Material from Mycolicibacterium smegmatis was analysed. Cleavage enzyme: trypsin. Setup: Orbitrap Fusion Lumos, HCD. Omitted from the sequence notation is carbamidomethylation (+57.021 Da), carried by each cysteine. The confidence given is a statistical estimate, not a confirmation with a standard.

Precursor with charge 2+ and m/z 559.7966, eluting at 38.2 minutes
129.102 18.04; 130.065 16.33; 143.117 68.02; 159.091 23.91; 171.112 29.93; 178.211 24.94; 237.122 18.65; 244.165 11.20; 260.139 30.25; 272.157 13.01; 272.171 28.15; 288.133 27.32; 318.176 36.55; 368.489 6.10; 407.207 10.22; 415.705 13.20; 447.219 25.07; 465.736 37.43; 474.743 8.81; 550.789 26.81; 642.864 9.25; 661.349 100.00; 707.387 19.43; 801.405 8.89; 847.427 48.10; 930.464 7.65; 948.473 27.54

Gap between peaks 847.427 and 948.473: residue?
The difference is 101.046, which corresponds to threonine (T), residue mass 101.048.

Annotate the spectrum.
129.102 = y1-H2O, 143.117 = a2, 159.091 = immonium W, 171.112 = b2, 244.165 = a3, 260.139 = int(TW-CO), 272.157 = b3, 288.133 = int(TW), 318.176 = y3, 415.705 = y7-NH3 2+, 447.219 = y4, 465.736 = y8-H2O 2+, 474.743 = y8 2+, 550.789 = prec-H2O 2+, 661.349 = y6, 801.405 = b7, 847.427 = y7, 930.464 = y8-H2O, 948.473 = y8

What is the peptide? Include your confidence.
GLTWTIEGNK [near certain]

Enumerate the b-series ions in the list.
b2, b3 and b7.

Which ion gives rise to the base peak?
It is y6 at m/z 661.349: the last 6 residues (TIEGNK), charge 1+.

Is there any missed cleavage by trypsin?
Zero.

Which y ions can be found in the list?
y3, y4, y6, y7 and y8.